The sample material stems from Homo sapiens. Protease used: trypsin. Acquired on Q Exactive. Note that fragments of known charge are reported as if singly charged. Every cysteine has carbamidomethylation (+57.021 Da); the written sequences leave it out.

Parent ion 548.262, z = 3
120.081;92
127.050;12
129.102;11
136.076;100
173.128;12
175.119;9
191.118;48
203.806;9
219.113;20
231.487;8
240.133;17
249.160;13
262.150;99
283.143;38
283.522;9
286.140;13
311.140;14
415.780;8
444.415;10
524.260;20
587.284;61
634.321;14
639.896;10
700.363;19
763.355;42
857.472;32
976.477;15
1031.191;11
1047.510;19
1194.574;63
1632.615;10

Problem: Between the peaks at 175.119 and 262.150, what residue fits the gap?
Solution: gap=87.031; residue=serine (S); residue mass=87.032

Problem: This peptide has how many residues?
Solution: 14 residues.

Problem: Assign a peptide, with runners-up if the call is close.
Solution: GDLYFANVEEKDSR
Posterior probability: 0.99

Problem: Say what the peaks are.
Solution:
120.08,imm. F
136.08,imm. Y
175.12,y(1)
191.12,internal FA-CO
219.11,internal FA
262.15,y(2)
283.14,internal YF-CO
286.14,b(3)
311.14,internal YF
524.26,y(9)^2
634.32,y(5)
763.36,y(6)
976.48,y(8)
1047.51,y(9)
1194.57,y(10)